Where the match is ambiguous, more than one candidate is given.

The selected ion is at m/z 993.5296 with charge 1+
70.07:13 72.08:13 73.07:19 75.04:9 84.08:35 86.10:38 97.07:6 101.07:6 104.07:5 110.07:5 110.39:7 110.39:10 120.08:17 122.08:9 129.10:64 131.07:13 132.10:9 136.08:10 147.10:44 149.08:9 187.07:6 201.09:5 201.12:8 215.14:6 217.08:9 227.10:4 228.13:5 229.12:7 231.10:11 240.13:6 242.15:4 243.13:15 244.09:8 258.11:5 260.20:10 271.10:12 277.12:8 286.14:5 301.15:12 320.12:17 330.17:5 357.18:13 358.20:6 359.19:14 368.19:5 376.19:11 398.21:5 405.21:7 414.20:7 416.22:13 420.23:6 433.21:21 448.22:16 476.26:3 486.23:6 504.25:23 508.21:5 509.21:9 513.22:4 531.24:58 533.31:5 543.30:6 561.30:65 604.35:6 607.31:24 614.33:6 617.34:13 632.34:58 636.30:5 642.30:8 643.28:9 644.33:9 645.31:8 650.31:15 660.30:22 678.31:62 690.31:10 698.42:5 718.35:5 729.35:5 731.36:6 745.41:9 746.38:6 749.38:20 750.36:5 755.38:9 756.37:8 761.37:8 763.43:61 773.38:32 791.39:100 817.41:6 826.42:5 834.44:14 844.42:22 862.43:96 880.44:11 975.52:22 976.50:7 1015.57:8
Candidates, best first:
* TEKGDFLAL [99%]
PTMs: none | Elemental formula: C45H72N10O15 | Error: +4.5 ppm | Backbone bonds with an ion: 7 of 8 | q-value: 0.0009 | Protein: Hexokinase-2 (HK2, P52789) | Residues: 523-531 | Species: Homo sapiens | Residues whose order the peaks leave open: T1-E2
Explained peaks: imm. K-NH3 at 84.08, imm. L/I at 86.10, imm. F at 120.08, y1 at 132.10, b2 at 231.10, internal KGD at 301.15, internal GDF at 320.12, b3 at 359.19, internal DFL at 376.19, b4-H2O at 398.21, b4 at 416.22, internal GDFL at 433.21, internal KGDF at 448.22, b5 at 531.24, a6 at 650.31, b6-H2O at 660.30, b6 at 678.31, y7 at 763.43, b7-H2O at 773.38, b7 at 791.39, a8 at 834.44, b8-H2O at 844.42, b8 at 862.43, precursor-H2O at 975.52, precursor-NH3 at 976.50

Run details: Organism of origin: Homo sapiens. Sample details: strain: HMy2.C1R transfected with HLA-B*40:02; material: B lymphoblastoid cells; extract: HLA class I-bound peptides (W6/32 immunoaffinity, acid elution). Undigested sample; no protease applied. The spectra come from Q Exactive, and fragmentation was by HCD.